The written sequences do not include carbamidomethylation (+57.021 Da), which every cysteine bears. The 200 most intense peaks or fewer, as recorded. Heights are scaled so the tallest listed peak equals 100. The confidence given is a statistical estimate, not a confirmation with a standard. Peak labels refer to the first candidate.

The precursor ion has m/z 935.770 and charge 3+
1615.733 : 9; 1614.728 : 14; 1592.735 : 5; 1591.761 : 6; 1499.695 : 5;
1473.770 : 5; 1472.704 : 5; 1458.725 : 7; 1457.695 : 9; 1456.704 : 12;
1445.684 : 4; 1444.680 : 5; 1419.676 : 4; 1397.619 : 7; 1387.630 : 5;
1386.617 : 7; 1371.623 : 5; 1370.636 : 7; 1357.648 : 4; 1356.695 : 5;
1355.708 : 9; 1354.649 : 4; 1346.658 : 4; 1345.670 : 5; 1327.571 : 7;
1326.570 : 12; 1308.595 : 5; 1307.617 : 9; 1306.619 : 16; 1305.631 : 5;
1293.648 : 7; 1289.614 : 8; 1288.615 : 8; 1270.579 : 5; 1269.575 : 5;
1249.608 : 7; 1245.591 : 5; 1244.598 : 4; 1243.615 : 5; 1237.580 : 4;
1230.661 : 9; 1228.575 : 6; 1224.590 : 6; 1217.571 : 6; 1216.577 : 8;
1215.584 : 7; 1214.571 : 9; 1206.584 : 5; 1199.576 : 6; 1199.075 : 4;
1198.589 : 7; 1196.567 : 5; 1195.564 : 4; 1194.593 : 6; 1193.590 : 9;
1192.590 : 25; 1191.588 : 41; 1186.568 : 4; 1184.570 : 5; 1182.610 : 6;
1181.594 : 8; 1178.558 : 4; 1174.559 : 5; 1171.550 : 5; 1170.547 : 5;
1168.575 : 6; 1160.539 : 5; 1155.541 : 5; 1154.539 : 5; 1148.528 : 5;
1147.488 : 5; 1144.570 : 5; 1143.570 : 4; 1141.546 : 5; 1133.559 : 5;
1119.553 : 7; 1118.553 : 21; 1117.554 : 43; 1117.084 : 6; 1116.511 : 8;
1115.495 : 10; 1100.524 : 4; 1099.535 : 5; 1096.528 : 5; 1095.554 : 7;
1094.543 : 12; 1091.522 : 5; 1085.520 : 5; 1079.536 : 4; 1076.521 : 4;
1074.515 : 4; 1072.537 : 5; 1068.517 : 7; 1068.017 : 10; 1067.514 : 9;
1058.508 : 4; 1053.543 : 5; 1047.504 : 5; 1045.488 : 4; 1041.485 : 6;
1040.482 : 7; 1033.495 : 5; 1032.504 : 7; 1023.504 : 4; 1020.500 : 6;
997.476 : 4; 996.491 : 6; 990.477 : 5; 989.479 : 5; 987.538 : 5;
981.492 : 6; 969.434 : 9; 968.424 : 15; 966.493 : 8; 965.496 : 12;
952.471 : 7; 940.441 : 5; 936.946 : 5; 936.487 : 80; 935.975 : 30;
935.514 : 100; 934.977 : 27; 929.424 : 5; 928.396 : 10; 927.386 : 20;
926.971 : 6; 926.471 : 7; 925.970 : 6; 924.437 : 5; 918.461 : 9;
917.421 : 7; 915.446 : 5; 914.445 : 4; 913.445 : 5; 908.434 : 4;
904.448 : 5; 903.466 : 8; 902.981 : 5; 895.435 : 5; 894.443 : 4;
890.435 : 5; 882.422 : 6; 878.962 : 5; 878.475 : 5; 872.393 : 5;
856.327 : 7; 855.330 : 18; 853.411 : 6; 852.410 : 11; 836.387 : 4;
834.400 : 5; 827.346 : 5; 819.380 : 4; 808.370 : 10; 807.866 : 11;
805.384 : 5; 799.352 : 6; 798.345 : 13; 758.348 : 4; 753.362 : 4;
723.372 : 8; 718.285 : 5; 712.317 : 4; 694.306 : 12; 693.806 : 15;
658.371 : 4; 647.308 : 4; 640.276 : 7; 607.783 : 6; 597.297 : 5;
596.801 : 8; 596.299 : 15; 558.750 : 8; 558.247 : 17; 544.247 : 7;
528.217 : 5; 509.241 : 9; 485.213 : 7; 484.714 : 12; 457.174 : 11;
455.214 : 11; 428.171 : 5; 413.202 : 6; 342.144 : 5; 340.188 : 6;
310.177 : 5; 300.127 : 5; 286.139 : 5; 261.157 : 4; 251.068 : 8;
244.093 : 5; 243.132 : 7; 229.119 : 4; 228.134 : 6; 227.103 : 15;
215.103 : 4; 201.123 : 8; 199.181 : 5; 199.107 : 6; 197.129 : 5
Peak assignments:
* 1117.55 = y19-NH3²⁺
* 1191.59 = y10
* 1192.59 = y10 13C
* 855.33 = b7
* 558.25 = b9²⁺
* 1306.62 = y11
* 693.81 = b12²⁺
* 596.30 = y10²⁺
* 227.10 = internal-PE
* 968.42 = b8
* 1614.73 = b14
* 965.50 = y8
* 1094.54 = y9
* 484.71 = b8²⁺
* 694.31 = b12²⁺ 13C
* 852.41 = y7
* 807.87 = b14²⁺
* 455.21 = internal-LDPE
* 808.37 = b14²⁺ 13C
* 1115.50 = b9
* 969.43 = b8 13C
* 1307.62 = y11 13C
* 1193.59 = y10 13C2
* 1214.57 = b10
* 1615.73 = b14 13C
* 1288.62 = y11-H2O
* 596.80 = y10²⁺ 13C
* 723.37 = y6
* 201.12 = internal-DL-CO
* 966.49 = y8 13C
* 1289.61 = y11-H2O 13C
* 1216.58 = b10 13C2
* 558.75 = b9²⁺ 13C
* 856.33 = b7 13C
* 243.13 = internal-EI
* 1095.55 = y9 13C
* 485.21 = b8²⁺ 13C
* 1386.62 = b12
* 1215.58 = b10 13C
* 340.19 = internal-PEI
* 853.41 = y7 13C
* 607.78 = b10²⁺
* 1194.59 = y10 13C3
* 1217.57 = b10 13C3
* 199.11 = internal-PE-CO
* 1591.76 = y14
* 428.17 = b7²⁺
* 286.14 = internal-GDL
* 244.09 = internal-EN
* 827.35 = a7
* 1174.56 = y10-NH3
* 310.18 = y2
* 1196.57 = b10-H2O
* 834.40 = y7-H2O
* 1499.70 = b13
* 1387.63 = b12 13C
* 718.29 = b6
* 1186.57 = a10
* 1076.52 = y9-H2O
* 229.12 = internal-DL
* 712.32 = internal-PEIENE
Putative IDs:
1. DTSNHYHIFVGDLDPEIENEGLYK - 0.99
Modified residues: none | Calculated mass: 2804.2930 Da | Matched intensity: 37%

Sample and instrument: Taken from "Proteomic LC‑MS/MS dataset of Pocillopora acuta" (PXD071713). Species of origin: Pocillopora acuta. Sample conditions: material: whole larvae (pool of 10); time: planula larva. Protein cleavage by trypsin. Instrument: Q Exactive HF (fragmentation by HCD).